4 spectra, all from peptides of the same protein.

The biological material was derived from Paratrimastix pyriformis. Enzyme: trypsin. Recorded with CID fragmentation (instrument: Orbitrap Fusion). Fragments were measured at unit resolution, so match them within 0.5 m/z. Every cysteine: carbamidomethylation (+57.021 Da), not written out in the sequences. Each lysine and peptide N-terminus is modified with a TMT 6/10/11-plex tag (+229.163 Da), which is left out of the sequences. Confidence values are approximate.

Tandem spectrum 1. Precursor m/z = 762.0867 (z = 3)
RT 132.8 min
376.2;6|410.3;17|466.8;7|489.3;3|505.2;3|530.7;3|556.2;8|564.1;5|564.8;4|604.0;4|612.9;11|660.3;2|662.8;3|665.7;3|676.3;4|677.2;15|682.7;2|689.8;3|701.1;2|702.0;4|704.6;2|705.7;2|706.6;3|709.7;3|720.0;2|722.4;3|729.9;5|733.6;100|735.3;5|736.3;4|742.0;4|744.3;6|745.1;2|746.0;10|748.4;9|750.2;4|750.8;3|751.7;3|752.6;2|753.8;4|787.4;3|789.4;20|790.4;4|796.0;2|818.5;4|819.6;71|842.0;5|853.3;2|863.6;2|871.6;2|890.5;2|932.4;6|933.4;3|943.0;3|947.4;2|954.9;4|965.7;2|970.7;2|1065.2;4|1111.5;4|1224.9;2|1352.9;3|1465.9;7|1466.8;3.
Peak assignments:
376.2 y1 +K
505.2 y2 +E
722.4 y4 +GC
819.6 y5 +P
410.3 y5++
932.4 y6 +L
748.4 y12++
676.3 b4
789.4 b5 +L
1111.5 b9
612.9 b10++ +L
1352.9 b11 +Q
677.2 b11++
1465.9 b12 +L
733.6 b12++
890.5 b15++ +PGC
790.4 b5 M+1
933.4 y6 M+1
1466.8 b12 M+1
Candidate: MSVELPPGALQLPGCEK [99%]

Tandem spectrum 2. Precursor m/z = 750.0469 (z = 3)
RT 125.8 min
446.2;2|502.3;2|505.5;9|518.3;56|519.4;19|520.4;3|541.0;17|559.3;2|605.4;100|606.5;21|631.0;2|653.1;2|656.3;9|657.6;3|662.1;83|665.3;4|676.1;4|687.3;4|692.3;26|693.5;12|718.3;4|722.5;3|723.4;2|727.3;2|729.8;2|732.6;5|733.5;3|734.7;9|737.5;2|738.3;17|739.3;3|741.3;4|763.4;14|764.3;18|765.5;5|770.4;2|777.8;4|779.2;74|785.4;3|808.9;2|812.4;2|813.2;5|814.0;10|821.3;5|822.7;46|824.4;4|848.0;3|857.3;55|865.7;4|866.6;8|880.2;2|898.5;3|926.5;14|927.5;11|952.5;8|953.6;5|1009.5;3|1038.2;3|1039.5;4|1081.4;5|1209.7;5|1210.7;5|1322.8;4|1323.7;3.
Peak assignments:
518.3 y4
605.4 y5 +S
692.3 y6 +S
763.4 y7 +A
926.5 y8 +Y
1039.5 y9 +L
502.3 b3 +GSQ
665.3 b4 +Y
764.3 b5 +V
821.3 b6 +G
952.5 b7 +M
1009.5 b8 +G
505.5 b8++
541.0 b9++ +A
1209.7 b10 +E
1322.8 b11 +L
662.1 b11++
779.2 b13++ +YA
822.7 b14++ +S
857.3 b15-H2O++
519.4 y4 M+1
606.5 y5 M+1
693.5 y6 M+1
765.5 b5 M+1
953.6 b7 M+1
1210.7 b10 M+1
1323.7 b11 M+1
Candidate: GSQYVGMGAELYASSPVFR [99%]

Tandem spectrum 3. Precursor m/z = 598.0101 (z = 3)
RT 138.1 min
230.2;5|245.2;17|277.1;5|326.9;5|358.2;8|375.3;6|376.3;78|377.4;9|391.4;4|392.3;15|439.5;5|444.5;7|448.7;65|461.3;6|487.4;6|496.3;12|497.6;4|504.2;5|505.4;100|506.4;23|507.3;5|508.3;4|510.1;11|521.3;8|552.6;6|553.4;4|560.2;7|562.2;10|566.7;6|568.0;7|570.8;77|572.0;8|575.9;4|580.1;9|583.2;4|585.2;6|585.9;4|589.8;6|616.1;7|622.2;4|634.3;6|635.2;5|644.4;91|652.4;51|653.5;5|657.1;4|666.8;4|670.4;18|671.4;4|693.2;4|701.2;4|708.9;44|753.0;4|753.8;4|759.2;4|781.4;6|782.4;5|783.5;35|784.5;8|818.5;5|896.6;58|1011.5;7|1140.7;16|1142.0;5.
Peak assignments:
376.3 y1 +K
505.4 y2 +E
652.4 y3 +F
781.4 y4 +E
444.5 b2 +IT
670.4 b4 +PE
783.5 b5 +L
392.3 b5++
896.6 b6 +L
1140.7 b8 +DE
570.8 b8++
644.4 b9++ +F
708.9 b10++ +E
487.4 y2-H2O
496.3 y6-H2O++
448.7 y5++ or b6++
562.2 y7++ or b8-H2O++
377.4 y1 M+1
653.5 y3 M+1
671.4 b4 M+1
784.5 b5 M+1
Candidate: ITPELLDEFEK [99%]

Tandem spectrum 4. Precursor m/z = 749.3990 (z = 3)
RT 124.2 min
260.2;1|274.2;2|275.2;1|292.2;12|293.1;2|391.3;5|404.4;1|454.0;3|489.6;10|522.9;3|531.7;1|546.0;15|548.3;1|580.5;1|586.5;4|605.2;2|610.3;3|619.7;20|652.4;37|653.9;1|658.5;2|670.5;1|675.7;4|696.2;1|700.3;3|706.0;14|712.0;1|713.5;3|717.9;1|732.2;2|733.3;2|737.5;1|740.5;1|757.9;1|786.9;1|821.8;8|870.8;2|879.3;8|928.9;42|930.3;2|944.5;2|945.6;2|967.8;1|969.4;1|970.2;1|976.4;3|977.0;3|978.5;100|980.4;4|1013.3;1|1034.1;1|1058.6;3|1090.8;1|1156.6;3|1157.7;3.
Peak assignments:
292.2 y2 +CL
391.3 y3 +V
944.5 y8
1156.6 y10 +PD
454.0 b6++
489.6 b7++ +A
546.0 b8++ +L
821.8 b13++
879.3 b14++ +D
928.9 b15++ +V
Candidate: LQAQHVALPDPNQDVVCL [99%]

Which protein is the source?
Narbonolide/10-deoxymethynolide synthase PikA1 (PAPYR_8948, A0ABQ8U9J5).